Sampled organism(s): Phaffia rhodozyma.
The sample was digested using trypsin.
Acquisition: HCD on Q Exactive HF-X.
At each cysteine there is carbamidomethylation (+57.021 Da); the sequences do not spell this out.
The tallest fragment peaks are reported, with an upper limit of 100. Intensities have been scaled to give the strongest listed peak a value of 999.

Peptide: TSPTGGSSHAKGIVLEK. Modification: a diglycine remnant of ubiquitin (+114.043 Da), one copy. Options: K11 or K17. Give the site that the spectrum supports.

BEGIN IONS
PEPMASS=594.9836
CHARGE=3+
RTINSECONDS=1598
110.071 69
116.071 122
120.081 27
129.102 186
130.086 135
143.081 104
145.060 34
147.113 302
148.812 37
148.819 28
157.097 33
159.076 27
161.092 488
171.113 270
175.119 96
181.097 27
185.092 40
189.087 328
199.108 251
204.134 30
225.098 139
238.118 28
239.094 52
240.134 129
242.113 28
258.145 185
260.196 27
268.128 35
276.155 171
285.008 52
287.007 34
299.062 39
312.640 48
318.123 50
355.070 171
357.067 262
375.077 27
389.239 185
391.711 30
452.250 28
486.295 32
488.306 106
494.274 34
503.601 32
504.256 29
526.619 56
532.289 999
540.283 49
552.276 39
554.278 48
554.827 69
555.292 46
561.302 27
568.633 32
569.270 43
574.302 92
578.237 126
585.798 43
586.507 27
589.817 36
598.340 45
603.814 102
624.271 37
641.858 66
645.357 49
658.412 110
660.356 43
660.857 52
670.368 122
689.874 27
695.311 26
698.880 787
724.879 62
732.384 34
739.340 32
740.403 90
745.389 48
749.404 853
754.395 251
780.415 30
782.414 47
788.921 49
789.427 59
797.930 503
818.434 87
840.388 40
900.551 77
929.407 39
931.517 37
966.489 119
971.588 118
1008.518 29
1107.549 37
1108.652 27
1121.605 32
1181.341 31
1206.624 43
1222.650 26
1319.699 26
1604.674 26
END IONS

K11 is the modified position, so the peptide reads TSPTGGSSHAK[+114.0429]GIVLEK. Placement on K11 fits y1 at 147.113, y3 at 389.239 and b15++ at 754.395; placement on K17 does not.

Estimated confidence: 0.99
Assigned peaks:
imm. H: 110.071
y1-H2O: 129.102
y1-NH3: 130.086
internal-GS: 145.060
y1: 147.113
internal-SP-CO: 157.097
internal-TG: 159.076
a2: 161.092
internal-GI: 171.113
internal-PT-H2O: 181.097
internal-SP: 185.092
b2: 189.087
internal-PT: 199.108
internal-SH: 225.098
a3: 258.145
b3-H2O: 268.128
y2: 276.155
y3: 389.239
y8++: 486.295
y4: 488.306
y15+++: 532.289
y9++: 554.827
y16+++: 561.302
y10++: 598.340
y11++: 641.858
y6: 658.412
y12++: 670.368
y13-H2O++: 689.874
y13++: 698.880
y14-H2O++: 740.403
b15-H2O++: 745.389
y14++: 749.404
b15++: 754.395
y15-H2O++: 788.921
y15-H2O++ M+1: 789.427
y15++: 797.930
y7: 900.551
y8: 971.588
y9: 1108.652